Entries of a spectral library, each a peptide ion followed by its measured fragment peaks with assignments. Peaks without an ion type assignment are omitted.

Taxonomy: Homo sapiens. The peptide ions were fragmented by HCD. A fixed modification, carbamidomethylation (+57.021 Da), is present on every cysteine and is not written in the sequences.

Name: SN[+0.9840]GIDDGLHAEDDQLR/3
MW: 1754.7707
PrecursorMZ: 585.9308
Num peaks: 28
110.071 86 immonium H
145.061 5 int. N[+0.9840]G-CO
158.092 5 y1-NH3+
173.056 6 int. N[+0.9840]G
175.119 21 y1+
181.108 4 int. HA-CO
185.055 18 b2-H2O+
203.066 31 b2+
209.103 17 int. HA
231.061 16 int. DD
242.077 6 b3-H2O+
243.062 4 b3-NH3+
260.087 13 b3+
288.082 13 int. DDG
308.171 5 int. GLH
416.261 45 y3+
423.200 4 int. DGLH
492.231 64 y8++
531.287 24 y4+
577.282 23 y10++
634.797 12 y11++
646.317 22 y5+
683.306 5 y12-H2O++
683.799 4 y12-NH3++
692.310 39 y12++
775.358 33 y6+
846.394 100 y7+
983.452 47 y8+
Certainty: near certain